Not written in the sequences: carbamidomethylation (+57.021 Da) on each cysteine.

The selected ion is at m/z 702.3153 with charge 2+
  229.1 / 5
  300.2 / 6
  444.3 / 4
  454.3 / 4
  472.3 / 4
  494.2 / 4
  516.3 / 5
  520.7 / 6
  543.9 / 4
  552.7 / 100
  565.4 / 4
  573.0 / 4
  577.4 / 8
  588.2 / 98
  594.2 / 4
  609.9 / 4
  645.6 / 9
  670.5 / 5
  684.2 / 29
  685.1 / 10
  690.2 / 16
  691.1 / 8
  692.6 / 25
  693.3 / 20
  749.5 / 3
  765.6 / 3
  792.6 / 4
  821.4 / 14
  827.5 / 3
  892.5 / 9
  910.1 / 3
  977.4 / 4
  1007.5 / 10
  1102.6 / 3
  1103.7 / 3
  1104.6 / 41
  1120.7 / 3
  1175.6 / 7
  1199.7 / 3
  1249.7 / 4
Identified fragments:
b2: 229.1
b3: 300.2
b5-H2O: 494.2
y9-H2O++: 543.9
y9++: 552.7
b6-H2O: 565.4
y4: 577.4
y10++: 588.2
y11++: 645.6
parent-H2O++: 693.3
y6: 821.4
b8: 827.5
y7: 892.5
y8: 1007.5
b10: 1102.6
y9: 1104.6
y10: 1175.6
b11: 1249.7
Candidates, best first:
#1 IDAPDAEDM[Oxidation]QFK[Label:13C(6)15N(2)] [99%]
Modifications: oxidation on M9 and a heavy SILAC label on K12 | Mass error: -0.4 ppm | Explained intensity: 70% | Observed mass: 1402.616 Da | Order not shown by the fragments: E7-D8, M9-Q10

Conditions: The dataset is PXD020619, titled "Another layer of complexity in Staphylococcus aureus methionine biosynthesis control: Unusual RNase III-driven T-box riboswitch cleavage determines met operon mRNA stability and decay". Sample origin: Staphylococcus aureus subsp. aureus str. Newman. Recorded for this sample: strain: Newman; material: cells; medium: chemically defined medium without methionine; treatment: methionine addition after methionine deprivation; dose: 10 mM methionine. Protease used: trypsin. Fragment m/z values are accurate only to about 0.5.